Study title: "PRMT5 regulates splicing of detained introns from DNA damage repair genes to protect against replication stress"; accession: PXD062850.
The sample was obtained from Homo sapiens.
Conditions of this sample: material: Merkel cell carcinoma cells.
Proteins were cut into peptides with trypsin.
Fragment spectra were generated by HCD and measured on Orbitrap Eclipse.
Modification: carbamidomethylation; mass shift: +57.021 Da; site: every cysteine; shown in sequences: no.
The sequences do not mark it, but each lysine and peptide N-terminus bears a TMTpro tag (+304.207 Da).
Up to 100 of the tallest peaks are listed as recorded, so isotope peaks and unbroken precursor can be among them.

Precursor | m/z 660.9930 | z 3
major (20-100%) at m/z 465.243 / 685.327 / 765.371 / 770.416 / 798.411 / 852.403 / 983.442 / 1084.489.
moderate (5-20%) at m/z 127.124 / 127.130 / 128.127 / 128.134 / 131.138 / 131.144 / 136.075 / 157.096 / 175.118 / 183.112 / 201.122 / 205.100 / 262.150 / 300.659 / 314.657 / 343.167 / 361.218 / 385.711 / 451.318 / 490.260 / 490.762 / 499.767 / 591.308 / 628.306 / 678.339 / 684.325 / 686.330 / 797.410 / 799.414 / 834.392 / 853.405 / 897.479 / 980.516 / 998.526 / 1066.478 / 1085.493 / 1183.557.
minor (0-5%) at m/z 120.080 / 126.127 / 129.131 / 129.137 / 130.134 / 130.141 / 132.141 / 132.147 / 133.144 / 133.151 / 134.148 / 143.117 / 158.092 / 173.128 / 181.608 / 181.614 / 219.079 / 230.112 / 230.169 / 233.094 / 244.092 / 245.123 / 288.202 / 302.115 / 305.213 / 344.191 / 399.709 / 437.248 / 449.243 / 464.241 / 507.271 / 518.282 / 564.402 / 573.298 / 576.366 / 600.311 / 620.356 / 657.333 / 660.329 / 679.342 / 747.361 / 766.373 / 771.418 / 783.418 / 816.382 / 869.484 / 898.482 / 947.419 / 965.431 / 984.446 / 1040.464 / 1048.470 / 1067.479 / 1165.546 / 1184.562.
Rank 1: CYGIVTMSSSTEVSR
Confidence in the match: confident, 99%
Formula: C76[13C]7H138N20[15N]2O29S2; Cleavages seen: 14 of 14; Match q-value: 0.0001; Species: Homo sapiens; Residues the ladder does not order: none
What each peak is: 126.127 tag reporter, 127.124 tag reporter, 127.130 tag reporter, 128.127 tag reporter, 128.134 tag reporter, 129.131 tag reporter, 129.137 tag reporter, 130.134 tag reporter, 130.141 tag reporter, 131.138 tag reporter, 131.144 tag reporter, 132.141 tag reporter, 132.147 tag reporter, 133.144 tag reporter, 133.151 tag reporter, 134.148 tag reporter, 136.075 imm Y, 158.092 y1-17, 173.128 VT-28 internal, 175.118 y1, 183.112 VT-18 internal, 201.122 VT internal, 205.100 TM-28 internal, 219.079 MS internal, 233.094 TM internal, 245.123 y2-17, 262.150 y2, 305.213 intact tag, 344.191 y3-17, 361.218 y3, 437.248 a1, 465.243 b1, 490.260 y4, 573.298 y5-18, 591.308 y5, 600.311 a2, 628.306 b2, 657.333 a3, 678.339 y6, 679.342 y6 13C, 685.327 b3, 686.330 b3 13C, 747.361 y7-18, 765.371 y7, 766.373 y7 13C, 770.416 a4, 771.418 a4 13C, 798.411 b4, 799.414 b4 13C, 834.392 y8-18, 852.403 y8, 853.405 y8 13C, 869.484 a5, 897.479 b5, 898.482 b5 13C, 965.431 y9-18, 980.516 b6-18, 983.442 y9, 984.446 y9 13C, 998.526 b6, 1066.478 y10-18, 1067.479 y10-18 13C, 1084.489 y10, 1085.493 y10 13C, 1165.546 y11-18, 1183.557 y11, 1184.562 y11 13C